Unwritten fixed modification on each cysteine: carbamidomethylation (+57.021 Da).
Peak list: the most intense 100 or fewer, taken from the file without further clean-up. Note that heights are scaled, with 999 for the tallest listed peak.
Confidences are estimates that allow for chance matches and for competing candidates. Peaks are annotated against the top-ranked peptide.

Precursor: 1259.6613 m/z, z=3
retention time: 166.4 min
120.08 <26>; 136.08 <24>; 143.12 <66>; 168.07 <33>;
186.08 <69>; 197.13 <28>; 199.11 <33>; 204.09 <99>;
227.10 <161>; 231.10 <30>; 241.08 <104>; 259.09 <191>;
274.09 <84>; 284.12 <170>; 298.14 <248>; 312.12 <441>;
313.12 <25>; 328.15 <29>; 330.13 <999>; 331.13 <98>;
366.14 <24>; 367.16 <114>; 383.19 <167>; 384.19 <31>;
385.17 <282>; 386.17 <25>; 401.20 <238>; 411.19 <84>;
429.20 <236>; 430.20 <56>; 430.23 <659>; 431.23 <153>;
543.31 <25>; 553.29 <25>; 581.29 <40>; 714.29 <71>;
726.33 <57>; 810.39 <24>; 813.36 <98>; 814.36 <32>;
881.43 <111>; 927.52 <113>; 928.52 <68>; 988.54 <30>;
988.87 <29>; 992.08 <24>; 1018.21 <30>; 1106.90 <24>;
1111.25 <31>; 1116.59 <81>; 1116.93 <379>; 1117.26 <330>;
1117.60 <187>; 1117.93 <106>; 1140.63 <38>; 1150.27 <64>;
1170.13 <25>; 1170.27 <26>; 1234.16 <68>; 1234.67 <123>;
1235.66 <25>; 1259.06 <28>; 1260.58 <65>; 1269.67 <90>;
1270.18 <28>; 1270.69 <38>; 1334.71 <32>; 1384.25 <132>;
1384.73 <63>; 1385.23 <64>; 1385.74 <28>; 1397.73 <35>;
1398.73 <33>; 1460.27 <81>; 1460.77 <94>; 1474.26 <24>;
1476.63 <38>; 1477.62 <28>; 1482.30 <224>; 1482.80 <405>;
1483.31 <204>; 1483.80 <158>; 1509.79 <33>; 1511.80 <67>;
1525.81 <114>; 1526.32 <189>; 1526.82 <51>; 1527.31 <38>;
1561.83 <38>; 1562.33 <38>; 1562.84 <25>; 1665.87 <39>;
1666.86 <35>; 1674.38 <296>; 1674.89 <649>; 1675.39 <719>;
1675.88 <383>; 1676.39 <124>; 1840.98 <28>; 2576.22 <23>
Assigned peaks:
430.23: y4
543.31: y5
927.52: y9
1140.63: y11
1269.67: y12
1397.73: y13
1170.13: y22(2+)
1384.25: y27(2+)
1482.30: y29(2+)
1525.81: y30(2+)
1674.38: y33(2+)
259.09: b2
330.13: b3
429.20: b4
726.33: b7
813.36: b8
1665.87: y33-17(2+)
241.08: b2-18
312.12: b3-18
411.19: b4-18
231.10: a2
401.20: a4
197.13: VP internal
199.11: PE-28 internal
227.10: PE internal
284.12: PGE internal
298.14: PEA internal
385.17: PEAS internal
581.29: PEASPV internal
313.12: b3-18 13C
331.13: b3 13C
386.17: PEAS internal 13C
430.20: b4 13C
431.23: y4 13C
814.36: b8 13C
928.52: y9 13C
1398.73: y13 13C
1482.80: y29(2+) 13C
1483.31: y29(2+) 13C2
1483.80: y29(2+) 13C3
1526.32: y30(2+) 13C
1526.82: y30(2+) 13C2
1674.89: y33(2+) 13C
1675.39: y33(2+) 13C2
1675.88: y33(2+) 13C3
Best candidate: EEAVPEASPVTQAGASVITVETVIQENVGAQKIPGEK with an M+1 precursor
Confidence: fairly high, 90%
Other possibilities: none in contention
Chemical formula: C163H271N43O59
Theoretical neutral mass: 3774.9527 Da
Intensity explained: 70%
Backbone bonds with an ion: 13 of 36
From protein: Band 4.1-like protein 2 (EPB41L2, O43491)
Protein's organism: Homo sapiens
Precursor neutral mass: 3775.962 Da (M+1 peak)
Residues the ladder does not order: P5-A7, P9-V10, T11-A15, S16-I24, N27-V28, G29-K32, P34-K37

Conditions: The sample under study is from Homo sapiens. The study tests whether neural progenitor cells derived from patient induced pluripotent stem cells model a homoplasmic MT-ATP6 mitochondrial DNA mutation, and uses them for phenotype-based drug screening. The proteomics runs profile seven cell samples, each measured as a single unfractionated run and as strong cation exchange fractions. Recorded for this sample: method: strong cation exchange fractionation; extract: strong cation exchange peptide fraction; fraction: SCX fraction 4. The peptides result from digestion with trypsin. The peptide ions were fragmented by HCD.